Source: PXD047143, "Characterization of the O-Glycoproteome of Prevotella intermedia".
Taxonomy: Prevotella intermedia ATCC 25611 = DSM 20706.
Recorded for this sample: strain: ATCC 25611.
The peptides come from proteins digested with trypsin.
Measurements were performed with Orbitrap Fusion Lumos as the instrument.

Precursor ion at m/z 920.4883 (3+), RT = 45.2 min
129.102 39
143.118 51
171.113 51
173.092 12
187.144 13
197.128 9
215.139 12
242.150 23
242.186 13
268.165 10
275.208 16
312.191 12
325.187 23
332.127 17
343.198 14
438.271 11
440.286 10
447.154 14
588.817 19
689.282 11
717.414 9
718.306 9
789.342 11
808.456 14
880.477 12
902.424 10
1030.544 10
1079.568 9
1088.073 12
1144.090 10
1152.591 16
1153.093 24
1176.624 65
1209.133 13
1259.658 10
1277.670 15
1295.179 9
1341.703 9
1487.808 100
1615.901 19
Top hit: GLATLEDGME(me)IKPLTPAQYEEALKK
How sure: toss-up
Next best: GLATLED(me)GMEIKPLTPAQYEEALKK (long shot)
Precursor neutral mass: 2758.443 Da
What each peak is, assuming the first:
m/z 129.10: y1-H2O
m/z 143.12: a2
m/z 171.11: b2
m/z 173.09: int AT
m/z 187.14: int TL-CO
m/z 197.13: int TL-H2O
m/z 215.14: int TL
m/z 242.15: b3
m/z 242.19: int IK
m/z 275.21: y2
m/z 312.19: int PLT
m/z 325.19: b4-H2O
m/z 332.13: int GME(me)
m/z 343.20: b4
m/z 438.27: b5-H2O
m/z 440.29: int KPLT
m/z 447.15: int DGME(me)
m/z 588.82: y10++
m/z 717.41: y6
m/z 718.31: int PAQYEE
m/z 808.46: y14++
m/z 880.48: y7
m/z 1079.57: y9
m/z 1088.07: y19++
m/z 1152.59: y20++
m/z 1153.09: y20++ isotope
m/z 1176.62: y10
m/z 1209.13: y21++
m/z 1259.66: y22++
m/z 1277.67: y11
m/z 1295.18: y23++
m/z 1487.81: y13
m/z 1615.90: y14